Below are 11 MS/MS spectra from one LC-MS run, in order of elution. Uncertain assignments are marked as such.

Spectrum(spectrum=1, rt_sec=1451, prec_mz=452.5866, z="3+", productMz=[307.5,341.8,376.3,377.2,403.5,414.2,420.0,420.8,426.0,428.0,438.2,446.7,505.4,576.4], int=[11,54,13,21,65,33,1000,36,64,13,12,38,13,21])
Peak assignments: y_3 at 576.4; b_4-H3PO4++ at 341.8; b_5-H3PO4++ at 377.2; precursor-H3PO4+++ at 420.0
Putative IDs: {"(tmt)-RVQS(ph)AEK(tmt)": "99%"}
Precursor error: +0.3 ppm; Backbone bonds with an ion: 1 of 6; Order not fixed by the main ion series: R1-S4, A5-K7

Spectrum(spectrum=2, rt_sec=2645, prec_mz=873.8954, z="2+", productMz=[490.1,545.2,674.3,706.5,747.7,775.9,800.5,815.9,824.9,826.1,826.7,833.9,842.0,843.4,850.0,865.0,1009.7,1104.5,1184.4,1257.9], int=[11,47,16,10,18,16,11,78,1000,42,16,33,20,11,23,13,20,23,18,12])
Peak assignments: b_3 at 545.2; y_9-H3PO4 at 1104.5; precursor-H3PO4++ at 824.9
Putative IDs: {"(tmt)-AEDEGS(ph)TEEGGK(tmt)": "60%", "(tmt)-AEDEGST(ph)EEGGK(tmt)": "25%"}

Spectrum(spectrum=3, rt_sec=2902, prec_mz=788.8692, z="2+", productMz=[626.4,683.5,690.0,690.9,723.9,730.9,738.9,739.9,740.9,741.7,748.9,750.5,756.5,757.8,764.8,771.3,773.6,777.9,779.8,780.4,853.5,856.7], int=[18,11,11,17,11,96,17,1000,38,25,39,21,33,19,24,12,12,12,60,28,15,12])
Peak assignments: b_5-H3PO4 at 626.4; precursor-H3PO4++ at 739.9
Putative IDs: {"(tmt)-AAGQS(ph)FSQGTTGR": "50%"}

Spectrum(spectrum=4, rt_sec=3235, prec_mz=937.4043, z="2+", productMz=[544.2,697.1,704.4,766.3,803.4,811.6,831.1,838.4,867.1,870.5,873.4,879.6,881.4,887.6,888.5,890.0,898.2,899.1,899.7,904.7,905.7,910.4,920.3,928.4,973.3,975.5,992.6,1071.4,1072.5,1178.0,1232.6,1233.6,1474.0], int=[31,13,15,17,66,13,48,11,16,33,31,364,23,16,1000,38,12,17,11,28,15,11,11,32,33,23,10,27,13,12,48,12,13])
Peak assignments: y_6 at 704.4; y_7 at 803.4; y_9 at 975.5; y_12 at 1232.6; b_9 at 1071.4; b_4-H3PO4 at 544.2; b_7-H2O at 881.4; b_9-H3PO4 at 973.3; b_15-H3PO4++ at 831.1; precursor-H3PO4++ at 888.5; y_12 iso1 at 1233.6
Putative IDs: {"(tmt)-SASS(ph)GAEGDVSSEREP": "35%", "(tmt)-S(ph)ASSGAEGDVSSEREP": "25%", "(tmt)-SAS(ph)SGAEGDVSSEREP": "25%"}

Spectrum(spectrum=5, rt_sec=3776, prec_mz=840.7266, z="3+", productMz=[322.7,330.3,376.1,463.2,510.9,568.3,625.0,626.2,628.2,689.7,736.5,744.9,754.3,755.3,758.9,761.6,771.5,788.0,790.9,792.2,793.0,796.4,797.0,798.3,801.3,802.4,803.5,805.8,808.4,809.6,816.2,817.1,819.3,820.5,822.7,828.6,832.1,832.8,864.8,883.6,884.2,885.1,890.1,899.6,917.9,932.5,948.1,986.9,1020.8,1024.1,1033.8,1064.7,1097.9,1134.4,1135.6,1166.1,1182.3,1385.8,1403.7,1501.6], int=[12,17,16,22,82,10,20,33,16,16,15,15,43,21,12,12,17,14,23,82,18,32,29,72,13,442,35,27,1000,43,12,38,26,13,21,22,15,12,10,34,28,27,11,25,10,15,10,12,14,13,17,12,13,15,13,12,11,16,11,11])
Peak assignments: y_2 at 463.2; y_3 at 626.2; y_4 at 754.3; y_6++ at 510.9; y_8++ at 625.0; y_11++ at 797.0; b_13++ at 819.3; b_14++ at 884.2; precursor-H3PO4+++ at 808.4; y_4 iso1 at 755.3
Putative IDs: {"(tmt)-QTTGSGS(ph)SQELDHEQYSK(tmt)": "30%", "(tmt)-QTTGSGSS(ph)QELDHEQYSK(tmt)": "30%", "(tmt)-QTTGS(ph)GSSQELDHEQYSK(tmt)": "15%", "(tmt)-QT(ph)TGSGSSQELDHEQYSK(tmt)": "10%"}

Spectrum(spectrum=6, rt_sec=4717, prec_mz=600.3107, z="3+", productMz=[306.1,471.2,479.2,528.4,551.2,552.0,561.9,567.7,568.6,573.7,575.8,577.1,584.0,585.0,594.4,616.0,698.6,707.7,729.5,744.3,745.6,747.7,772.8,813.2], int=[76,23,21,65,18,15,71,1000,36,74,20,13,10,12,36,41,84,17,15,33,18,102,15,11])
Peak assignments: y_2 at 306.1; y_6 at 744.3; y_8++ at 616.0; b_9++ at 747.7; b_3-H3PO4 at 471.2; b_5-H3PO4++ at 479.2; b_9-H3PO4++ at 698.6; precursor-H3PO4+++ at 567.7; precursor-H2O+++ at 594.4
Putative IDs: {"(tmt)-DGS(ph)K(tmt)EPIVEMR": "99%"}
Precursor error: +0.0 ppm; Backbone bonds with an ion: 3 of 10; Order not fixed by the main ion series: D1-S3, K4-E5, P6-E9, M10-R11

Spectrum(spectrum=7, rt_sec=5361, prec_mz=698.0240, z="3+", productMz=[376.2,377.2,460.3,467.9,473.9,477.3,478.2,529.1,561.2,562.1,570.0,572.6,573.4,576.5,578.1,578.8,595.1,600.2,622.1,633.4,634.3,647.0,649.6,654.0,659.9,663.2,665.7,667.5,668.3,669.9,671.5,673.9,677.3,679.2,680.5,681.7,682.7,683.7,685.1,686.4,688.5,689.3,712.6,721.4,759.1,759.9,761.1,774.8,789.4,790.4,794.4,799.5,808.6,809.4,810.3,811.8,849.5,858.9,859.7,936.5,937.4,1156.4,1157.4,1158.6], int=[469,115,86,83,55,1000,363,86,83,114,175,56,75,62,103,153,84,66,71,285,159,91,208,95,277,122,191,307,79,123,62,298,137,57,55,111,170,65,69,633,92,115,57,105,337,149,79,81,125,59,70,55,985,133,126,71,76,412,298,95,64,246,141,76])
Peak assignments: y_1 at 376.2; y_2 at 477.3; y_3 at 576.5; y_4 at 633.4; y_6 at 849.5; y_7 at 936.5; b_9 at 1156.4; b_9++ at 578.8; b_10++ at 622.1; b_13++ at 759.1; b_14++ at 808.6; b_15++ at 858.9; y_11-H2O++ at 667.5; b_10-H3PO4++ at 573.4; b_12-H2O++ at 721.4; b_14-H2O++ at 799.5; y_1 iso1 at 377.2; y_2 iso1 at 478.2; y_7 iso1 at 937.4; b_9 iso1 at 1157.4
Putative IDs: {"(tmt)-SLSGS(ph)TNTVSSEGVTK(tmt)": "30%", "(tmt)-SLSGST(ph)NTVSSEGVTK(tmt)": "25%", "(tmt)-SLS(ph)GSTNTVSSEGVTK(tmt)": "20%", "(tmt)-S(ph)LSGSTNTVSSEGVTK(tmt)": "15%"}

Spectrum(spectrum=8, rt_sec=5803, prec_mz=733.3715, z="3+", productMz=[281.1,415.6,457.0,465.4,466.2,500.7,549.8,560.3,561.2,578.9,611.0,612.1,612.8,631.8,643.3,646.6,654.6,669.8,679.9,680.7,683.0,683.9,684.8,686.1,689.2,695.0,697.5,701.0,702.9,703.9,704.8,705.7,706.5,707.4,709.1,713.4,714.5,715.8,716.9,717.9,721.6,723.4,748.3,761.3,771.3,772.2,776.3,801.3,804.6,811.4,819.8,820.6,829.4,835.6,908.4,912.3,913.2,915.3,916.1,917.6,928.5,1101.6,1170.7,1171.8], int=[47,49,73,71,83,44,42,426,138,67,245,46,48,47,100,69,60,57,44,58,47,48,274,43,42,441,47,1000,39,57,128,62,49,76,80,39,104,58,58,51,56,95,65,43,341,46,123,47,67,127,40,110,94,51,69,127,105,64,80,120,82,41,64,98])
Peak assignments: y_3 at 560.3; y_11++ at 683.0; b_9 at 1101.6; b_13++ at 776.3; b_16++ at 912.3; b_10-H3PO4 at 1170.7; b_14-H3PO4++ at 771.3; b_14-H2O++ or b_14-NH3++ at 811.4; precursor-H3PO4+++ at 701.0; y_3 iso1 at 561.2
Putative IDs: {"(tmt)-TESVTSGPLS(ph)PEGSPSK(tmt)": "90%", "(tmt)-TESVTSGPLSPEGS(ph)PSK(tmt)": "5%"}
Precursor error: +0.3 ppm; Backbone bonds with an ion: 5 of 16; Order not fixed by the main ion series: T1-S6, G7-L9, S10-G13, P15-S16

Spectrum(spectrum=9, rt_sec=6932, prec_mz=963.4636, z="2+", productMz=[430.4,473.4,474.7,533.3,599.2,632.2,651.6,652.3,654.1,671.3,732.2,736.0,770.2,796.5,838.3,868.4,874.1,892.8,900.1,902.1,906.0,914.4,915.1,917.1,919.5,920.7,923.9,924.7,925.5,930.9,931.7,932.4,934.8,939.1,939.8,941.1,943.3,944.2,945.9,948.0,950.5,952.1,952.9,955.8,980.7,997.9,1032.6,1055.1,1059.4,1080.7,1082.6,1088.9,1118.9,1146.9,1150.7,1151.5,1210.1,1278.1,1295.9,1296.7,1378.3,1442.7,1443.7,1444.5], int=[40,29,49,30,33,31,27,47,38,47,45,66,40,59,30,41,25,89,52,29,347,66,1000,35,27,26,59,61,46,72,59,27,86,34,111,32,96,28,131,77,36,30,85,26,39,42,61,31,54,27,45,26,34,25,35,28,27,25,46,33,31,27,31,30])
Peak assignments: y_4 at 430.4; y_6 at 632.2; y_13 at 1442.7; b_7 at 1032.6; b_3-H3PO4 at 533.3
Putative IDs: {"(tmt)-S(ph)SFSTNVVYTTPGTR": "55%", "(tmt)-SS(ph)FSTNVVYTTPGTR": "30%"}

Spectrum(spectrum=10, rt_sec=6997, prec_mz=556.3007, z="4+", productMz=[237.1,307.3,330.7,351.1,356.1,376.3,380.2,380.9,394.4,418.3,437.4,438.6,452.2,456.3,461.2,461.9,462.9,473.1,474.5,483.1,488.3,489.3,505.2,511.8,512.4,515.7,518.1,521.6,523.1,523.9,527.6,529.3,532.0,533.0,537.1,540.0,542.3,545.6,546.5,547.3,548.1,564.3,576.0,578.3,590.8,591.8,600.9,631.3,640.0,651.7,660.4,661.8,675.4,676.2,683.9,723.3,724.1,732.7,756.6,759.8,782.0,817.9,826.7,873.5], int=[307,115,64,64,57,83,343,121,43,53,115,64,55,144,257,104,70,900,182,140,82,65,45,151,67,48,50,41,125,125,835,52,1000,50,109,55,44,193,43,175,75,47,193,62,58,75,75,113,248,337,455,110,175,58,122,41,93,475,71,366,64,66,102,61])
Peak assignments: y_1 at 376.3; y_2 at 473.1; y_2++ at 237.1; y_7++ at 511.8; y_8++ at 576.0; y_9++ at 640.0; y_10++ at 675.4; y_11++ at 732.7; y_12++ at 782.0; b_3 at 547.3; b_4 at 660.4; b_6 at 873.5; b_8++ at 537.1; b_9++ at 600.9; b_10++ at 651.7; b_12++ at 756.6; y_2-NH3 at 456.3; y_4-H3PO4++ at 307.3; b_3-H2O at 529.3; b_14-H3PO4++ at 826.7; a_2 at 418.3; precursor-H3PO4++++ at 532.0
Putative IDs: {"(tmt)-SETLVNAQQTPLGT(ph)PK(tmt)": "98%"}
Precursor error: -1.1 ppm; Backbone bonds with an ion: 11 of 15; Order not fixed by the main ion series: S1-T3, P11-L12, G13-T14

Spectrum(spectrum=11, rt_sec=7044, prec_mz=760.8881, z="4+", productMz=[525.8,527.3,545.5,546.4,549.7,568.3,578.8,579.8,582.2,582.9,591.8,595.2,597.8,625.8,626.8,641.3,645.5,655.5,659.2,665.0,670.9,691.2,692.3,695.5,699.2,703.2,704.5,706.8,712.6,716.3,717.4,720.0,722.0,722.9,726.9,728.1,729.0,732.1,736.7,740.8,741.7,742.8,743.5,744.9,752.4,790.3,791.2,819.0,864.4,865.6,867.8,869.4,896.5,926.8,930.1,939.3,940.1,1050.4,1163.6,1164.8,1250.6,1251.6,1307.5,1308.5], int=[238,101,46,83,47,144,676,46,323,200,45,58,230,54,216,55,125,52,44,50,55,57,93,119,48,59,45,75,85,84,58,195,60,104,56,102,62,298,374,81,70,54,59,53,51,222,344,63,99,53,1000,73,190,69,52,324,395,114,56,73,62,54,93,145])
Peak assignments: y_12++ at 867.8; y_12+++ at 578.8; y_13++ at 896.5; y_13+++ at 597.8; y_14++ at 939.3; y_14+++ at 626.8; b_3 at 545.5; b_6 at 864.4; b_7 at 1050.4; b_7++ at 525.8; b_8 at 1163.6; b_8++ at 582.2; b_9 at 1250.6; b_10 at 1307.5; b_3-H2O at 527.3; y_11+++ or y_12-H3PO4+++ at 546.4; precursor-H3PO4++++ at 736.7; b_6 iso1 at 865.6; b_9 iso1 at 1251.6
Putative IDs: {"(tmt)-GEETAM(ox)WISGPGPAPSK(tmt)ST(ph)PEK(tmt)": "50%", "(tmt)-GEETAM(ox)WISGPGPAPS(ph)K(tmt)STPEK(tmt)": "25%", "(tmt)-GEETAM(ox)WISGPGPAPSK(tmt)S(ph)TPEK(tmt)": "20%"}

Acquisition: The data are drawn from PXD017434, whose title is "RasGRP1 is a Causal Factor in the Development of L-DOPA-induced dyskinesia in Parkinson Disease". The material is from Mus musculus. The study asks how striatal RasGRP1 contributes to L-DOPA-induced dyskinesia in a 6-hydroxydopamine lesioned mouse model of Parkinson disease. Striatum from wild type and RasGRP1 knockout mice treated with L-DOPA was analysed by TMT-labelled phosphoproteomics, with both genotypes multiplexed in each plex. Sample conditions: material: striatum; treatment: L-DOPA; extract: phosphopeptide enrichment (Fe-NTA). For digestion, trypsin was used. Mass spectrometer Orbitrap Fusion, fragmentation CID. Fragment tolerance: 0.5 m/z.